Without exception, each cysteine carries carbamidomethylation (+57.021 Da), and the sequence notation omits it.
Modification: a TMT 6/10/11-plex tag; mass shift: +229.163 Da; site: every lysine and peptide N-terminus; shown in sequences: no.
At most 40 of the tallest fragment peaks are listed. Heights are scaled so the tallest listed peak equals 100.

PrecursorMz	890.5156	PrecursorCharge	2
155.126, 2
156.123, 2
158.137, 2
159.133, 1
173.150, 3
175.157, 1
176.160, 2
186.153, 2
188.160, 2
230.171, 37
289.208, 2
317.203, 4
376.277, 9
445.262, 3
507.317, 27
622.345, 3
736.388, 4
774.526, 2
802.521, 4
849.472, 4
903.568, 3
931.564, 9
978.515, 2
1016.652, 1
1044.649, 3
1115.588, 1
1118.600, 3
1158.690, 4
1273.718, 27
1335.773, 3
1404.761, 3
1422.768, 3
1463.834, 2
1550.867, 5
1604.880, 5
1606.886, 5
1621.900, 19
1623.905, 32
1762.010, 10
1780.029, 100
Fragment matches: 230.171 [whole tag], 289.208 [a1], 317.203 [b1], 376.277 [y1], 445.262 [b2], 507.317 [y2], 622.345 [y3], 736.388 [y4], 774.526 [a3], 802.521 [b3], 849.472 [y5], 903.568 [a4], 931.564 [b4], 978.515 [y6], 1016.652 [a5], 1044.649 [b5], 1158.690 [b6], 1273.718 [b7], 1335.773 [y7], 1404.761 [b8], 1463.834 [y8], 1780.029 [precursor]
Possible sequences:
- SQKEINDMK	0.99
Molecular formula: C68[13C]12H137N16[15N]3O23S | Calculated monoisotopic mass: 1779.0169 Da | Mass error: -0.1 ppm | Matched intensity: 71% | Species: Homo sapiens | Precursor neutral mass: 1779.017 Da | Residues whose order the peaks leave open: none

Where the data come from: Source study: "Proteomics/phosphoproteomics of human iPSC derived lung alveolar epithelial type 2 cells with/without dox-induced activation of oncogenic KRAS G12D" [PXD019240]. The sample material stems from Homo sapiens. Sample details: strain: iPSC line with NKX2-1 GFP and SFTPC tdTomato reporters; material: iPSC-derived alveolar epithelial type 2 cells; genotype: doxycycline-inducible KRAS G12D in AAVS1; extract: whole proteome; tmt mix: doxycycline vs vehicle. Proteins were digested with trypsin. The data come from Q Exactive HF-X. The peak lists were processed by MaxQuant, which moves fragments of known charge to their 1+ m/z.